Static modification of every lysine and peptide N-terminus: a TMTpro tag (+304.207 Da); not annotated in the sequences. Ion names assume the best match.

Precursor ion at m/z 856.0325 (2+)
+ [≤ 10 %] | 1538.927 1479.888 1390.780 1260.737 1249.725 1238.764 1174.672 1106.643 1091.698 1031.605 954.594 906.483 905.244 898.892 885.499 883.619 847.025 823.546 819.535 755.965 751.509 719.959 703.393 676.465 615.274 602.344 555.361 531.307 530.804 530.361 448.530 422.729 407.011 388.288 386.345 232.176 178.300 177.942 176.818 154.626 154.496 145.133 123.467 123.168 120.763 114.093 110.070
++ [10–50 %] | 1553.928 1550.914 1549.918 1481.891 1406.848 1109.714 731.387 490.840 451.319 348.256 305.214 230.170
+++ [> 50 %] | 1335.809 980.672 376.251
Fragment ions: 451.32 [y1 +K]; 883.62 [y2 +K]; 980.67 [y3 +P]; 1109.71 [y4 +E]; 555.36 [y4^2+]; 1238.76 [y5 +E]; 1335.81 [y6 +P]; 376.25 [b1 +A]; 602.34 [b3 +PE]; 731.39 [b4 +E]; 1260.74 [b6 +PK]; 1091.70 [y4-H2O]; 348.26 [a1]; 703.39 [a4]; 847.03 [p-H2O^2+]; 530.36 [PK internal]; 885.50 [PEEPK internal]; 305.21 [cleaved tag]
Best match: APEEPKK
Certainty: firm, 99%
Could also be: none
Mods: only the fixed ones
Chemical formula: C59[13C]21H134N12[15N]6O21
Precursor error: +0.4 ppm
Intensity explained: 58%

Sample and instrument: The biological material was derived from Mus musculus. Experimental condition: strain: C57BL/6J; genotype: wild type; mixed in run: ages 6, 15, 24 and 30 months. The proteins were cleaved with trypsin. Which instrument? Orbitrap Fusion Lumos.